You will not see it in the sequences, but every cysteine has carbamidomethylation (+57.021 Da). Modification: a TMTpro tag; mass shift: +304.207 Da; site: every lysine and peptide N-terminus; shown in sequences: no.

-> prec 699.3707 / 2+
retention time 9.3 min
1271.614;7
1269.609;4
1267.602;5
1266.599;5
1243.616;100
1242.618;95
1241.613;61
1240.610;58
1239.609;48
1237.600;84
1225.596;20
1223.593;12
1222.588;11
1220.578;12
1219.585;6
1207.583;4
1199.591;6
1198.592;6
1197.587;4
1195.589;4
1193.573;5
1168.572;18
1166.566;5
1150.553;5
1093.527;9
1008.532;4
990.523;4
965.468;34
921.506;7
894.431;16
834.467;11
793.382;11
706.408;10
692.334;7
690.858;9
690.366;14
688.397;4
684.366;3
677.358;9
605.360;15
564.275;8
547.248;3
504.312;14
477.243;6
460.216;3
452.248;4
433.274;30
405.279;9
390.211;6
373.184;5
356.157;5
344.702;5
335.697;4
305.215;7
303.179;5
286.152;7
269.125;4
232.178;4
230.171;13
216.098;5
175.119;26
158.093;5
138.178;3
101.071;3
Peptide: QATTQSSSQR
How sure: 99%
Calculated mass: 1396.7231 Da; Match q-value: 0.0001; Source protein: Myomesin 2 (Myom2, Q14BI5); Species: Mus musculus; Stretches of unproven order: none
Annotated peaks: 101.071 is imm Q; 158.093 is y1-NH3; 175.119 is y1; 286.152 is y2-NH3; 303.179 is y2; 305.215 is cleaved tag; 373.184 is y3-NH3; 390.211 is y3; 405.279 is a1; 433.274 is b1; 460.216 is y4-NH3; 477.243 is y4; 504.312 is b2; 547.248 is y5-NH3; 564.275 is y5; 605.360 is b3; 688.397 is b4-H2O; 690.366 is prec-H2O(2+); 690.858 is prec-NH3(2+); 692.334 is y6; 706.408 is b4; 793.382 is y7; 834.467 is b5; 894.431 is y8; 921.506 is b6; 965.468 is y9; 990.523 is b7-H2O; 1008.532 is b7

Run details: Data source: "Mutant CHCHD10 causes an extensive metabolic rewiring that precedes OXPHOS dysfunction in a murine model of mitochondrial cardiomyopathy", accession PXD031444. This one is from Mus musculus. The sample: material: heart. Protein digestion was performed with trypsin. Data were collected with HCD fragmentation on Orbitrap Fusion Lumos.